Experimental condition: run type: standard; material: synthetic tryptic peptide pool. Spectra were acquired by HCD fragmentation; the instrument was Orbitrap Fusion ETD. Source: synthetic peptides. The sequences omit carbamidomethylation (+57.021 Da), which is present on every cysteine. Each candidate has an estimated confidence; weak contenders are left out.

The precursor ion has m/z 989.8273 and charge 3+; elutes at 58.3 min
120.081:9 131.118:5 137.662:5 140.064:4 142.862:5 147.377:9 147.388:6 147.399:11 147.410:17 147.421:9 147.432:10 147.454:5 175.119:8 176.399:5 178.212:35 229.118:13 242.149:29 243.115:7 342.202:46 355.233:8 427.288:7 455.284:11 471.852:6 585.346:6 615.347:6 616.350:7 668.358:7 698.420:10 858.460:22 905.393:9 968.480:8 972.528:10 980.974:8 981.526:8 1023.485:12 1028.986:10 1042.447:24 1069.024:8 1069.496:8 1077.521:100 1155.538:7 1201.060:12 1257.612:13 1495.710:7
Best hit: LDLLLDMPPVSYDVQLLHSWNNNDR (90%)
Chemical formula: C132H203N35O41S | Theoretical neutral mass: 2966.4596 Da | Bond coverage: 10 of 24
Interpreted peaks:
175.119  y1+
229.118  b2+
242.149  int. QL
342.202  b3+
355.233  int. QLL
427.288  a4+
455.284  b4+
905.393  y7+
1028.986  y17++
1042.447  y8+
1069.024  y18-NH3++
1077.521  y18++
1155.538  y9+
1495.710  y12+